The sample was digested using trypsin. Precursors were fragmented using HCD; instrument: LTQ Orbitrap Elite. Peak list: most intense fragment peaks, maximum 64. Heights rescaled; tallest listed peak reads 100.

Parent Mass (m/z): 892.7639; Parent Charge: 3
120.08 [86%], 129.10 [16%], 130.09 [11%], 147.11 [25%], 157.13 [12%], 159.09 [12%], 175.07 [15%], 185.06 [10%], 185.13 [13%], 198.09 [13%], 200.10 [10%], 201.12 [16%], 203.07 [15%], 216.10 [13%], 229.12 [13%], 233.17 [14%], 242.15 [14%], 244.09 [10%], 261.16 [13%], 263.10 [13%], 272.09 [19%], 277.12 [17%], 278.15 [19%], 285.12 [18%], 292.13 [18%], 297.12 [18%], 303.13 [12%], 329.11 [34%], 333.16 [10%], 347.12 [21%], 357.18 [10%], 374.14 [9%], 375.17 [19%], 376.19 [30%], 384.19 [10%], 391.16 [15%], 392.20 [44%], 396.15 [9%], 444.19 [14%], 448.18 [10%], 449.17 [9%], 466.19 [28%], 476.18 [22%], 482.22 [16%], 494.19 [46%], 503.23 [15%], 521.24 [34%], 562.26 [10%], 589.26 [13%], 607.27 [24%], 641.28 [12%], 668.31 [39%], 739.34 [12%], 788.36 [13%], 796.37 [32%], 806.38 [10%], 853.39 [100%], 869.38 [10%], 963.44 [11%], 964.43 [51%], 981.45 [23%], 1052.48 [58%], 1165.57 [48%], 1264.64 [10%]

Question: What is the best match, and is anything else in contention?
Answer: DSSGFIFDLQSNTVLAQGGAFENMK
P(correct): 99%

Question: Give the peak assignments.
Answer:
  853.39 y8
  120.08 F immonium
  1052.48 y10
  1165.57 y11
  494.19 b5
  392.20 y3
  668.31 y5
  329.11 b4-H2O
  521.24 y4
  796.37 y7
  376.19 internal-IFD
  466.19 a5
  147.11 y1
  607.27 b6
  981.45 y9
  476.18 b5-H2O
  347.12 b4
  278.15 y2
  272.09 b3-H2O
  375.17 y3-NH3
  292.13 internal-SGF
  285.12 internal-SNT-H2O
  277.12 internal-FE
  482.22 y9-H2O++
  129.10 y1-H2O
  201.12 internal-TV
  203.07 b2
  175.07 a2
  391.16 internal-FEN
  503.23 y4-H2O
  233.17 internal-FI-CO
  242.15 internal-LQ
  589.26 b6-H2O
  261.16 internal-FI
  229.12 internal-DL
  216.10 internal-QS
  263.10 internal-FD
  198.09 internal-QS-H2O
  185.13 internal-LA
  157.13 internal-LA-CO
  303.13 internal-SNT
  963.44 y9-H2O
  130.09 y1-NH3
  1264.64 y12
  333.16 internal-GGAF
  185.06 b2-H2O
  200.10 internal-AQ
  244.09 internal-EN
  357.18 internal-DLQ

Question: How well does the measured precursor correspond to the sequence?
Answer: The m/z calculates to 892.7585, so the error is +6.0 ppm.

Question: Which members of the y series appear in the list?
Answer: y1, y2, y3, y4, y5, y7, y8, y9, y10, y11 and y12.

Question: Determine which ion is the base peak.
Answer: The peak at m/z 853.39 belongs to y8, i.e. the last 8 residues (GGAFENMK), charge 1+.

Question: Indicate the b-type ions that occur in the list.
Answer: b2, b4, b5 and b6.